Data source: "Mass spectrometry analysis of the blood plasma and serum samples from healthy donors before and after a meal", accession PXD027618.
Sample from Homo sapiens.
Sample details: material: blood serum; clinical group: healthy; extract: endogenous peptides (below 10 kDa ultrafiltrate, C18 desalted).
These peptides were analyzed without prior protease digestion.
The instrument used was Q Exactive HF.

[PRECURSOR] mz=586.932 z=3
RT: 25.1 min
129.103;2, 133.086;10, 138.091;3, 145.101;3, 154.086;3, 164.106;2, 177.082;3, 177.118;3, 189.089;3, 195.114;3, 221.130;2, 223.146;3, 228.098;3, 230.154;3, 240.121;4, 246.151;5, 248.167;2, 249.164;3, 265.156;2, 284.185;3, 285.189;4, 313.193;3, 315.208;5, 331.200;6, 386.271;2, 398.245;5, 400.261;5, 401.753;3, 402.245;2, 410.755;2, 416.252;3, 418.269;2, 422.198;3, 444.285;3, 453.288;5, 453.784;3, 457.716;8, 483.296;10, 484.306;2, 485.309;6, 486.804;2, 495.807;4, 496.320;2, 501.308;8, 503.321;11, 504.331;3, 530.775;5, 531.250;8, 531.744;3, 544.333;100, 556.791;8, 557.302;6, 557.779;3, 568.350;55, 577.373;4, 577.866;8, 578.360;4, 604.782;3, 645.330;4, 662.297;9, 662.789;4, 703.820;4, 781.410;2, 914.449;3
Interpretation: HRHPDEAAFFDTASTG - good
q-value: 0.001; Order not shown by the fragments: H1-A7, T12-G16
Assignments: 422.198 = b7^2, 457.716 = b8^2, 531.250 = b9^2, 604.782 = b10^2, 662.297 = b11^2, 703.820 = b12-H2O^2